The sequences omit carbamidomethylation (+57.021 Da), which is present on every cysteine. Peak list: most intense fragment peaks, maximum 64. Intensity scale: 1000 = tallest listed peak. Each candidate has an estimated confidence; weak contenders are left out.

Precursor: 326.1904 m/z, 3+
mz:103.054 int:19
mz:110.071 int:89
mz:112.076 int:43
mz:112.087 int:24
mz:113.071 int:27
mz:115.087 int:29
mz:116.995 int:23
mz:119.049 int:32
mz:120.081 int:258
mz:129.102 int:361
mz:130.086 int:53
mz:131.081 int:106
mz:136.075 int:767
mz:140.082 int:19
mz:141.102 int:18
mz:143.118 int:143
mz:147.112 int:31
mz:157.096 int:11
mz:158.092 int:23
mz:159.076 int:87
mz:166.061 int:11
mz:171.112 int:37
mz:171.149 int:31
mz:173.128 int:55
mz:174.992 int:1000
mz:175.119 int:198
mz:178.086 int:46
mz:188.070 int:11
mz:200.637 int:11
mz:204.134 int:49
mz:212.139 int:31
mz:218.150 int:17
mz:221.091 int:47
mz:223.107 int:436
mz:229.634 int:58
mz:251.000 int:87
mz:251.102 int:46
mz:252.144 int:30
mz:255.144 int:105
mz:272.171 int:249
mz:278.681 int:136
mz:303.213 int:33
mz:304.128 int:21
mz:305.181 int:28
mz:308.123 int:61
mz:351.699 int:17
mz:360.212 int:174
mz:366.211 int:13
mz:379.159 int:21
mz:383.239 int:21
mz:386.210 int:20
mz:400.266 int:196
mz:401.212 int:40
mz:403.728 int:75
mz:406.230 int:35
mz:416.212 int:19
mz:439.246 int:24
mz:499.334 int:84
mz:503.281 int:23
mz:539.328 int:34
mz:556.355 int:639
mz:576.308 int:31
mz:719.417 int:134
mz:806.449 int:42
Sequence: VASYGVKPR, probability 99%
Monoisotopic mass: 975.5502 Da
Precursor error: -0.8 ppm
Matched intensity: 65%
Backbone bonds with an ion: 8 of 8
Precursor neutral mass: 975.549 Da
Assigned peaks: 136.075 Imm-Y; 556.355 y(5); 223.107 internal SY-CO; 129.102 internal GV-CO; 272.171 y(2); 175.119 y(1); 400.266 y(3); 360.212 y(6)^2+; 143.118 a(2); 278.681 y(5)^2+; 719.417 y(6); 131.081 internal AS-CO; 255.144 y(2)-NH3; 159.076 internal AS; 499.334 y(4); 403.728 y(7)^2+; 308.123 internal SYG; 221.091 internal YG; 251.102 internal SY; 806.449 y(7); 171.112 b(2); 539.328 y(5)-NH3; 112.087 Imm-R-NH3; 439.246 y(8)^2+; 158.092 y(1)-NH3; 383.239 y(3)-NH3; 379.159 internal ASYG; 351.699 y(6)-NH3^2+; 200.637 y(3)^2+; 157.096 internal GV

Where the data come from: The biological source of the sample is Rattus norvegicus. Conditions of this sample: method: nanoLC-MS/MS, data-dependent acquisition, label-free. The enzyme used for digestion was trypsin.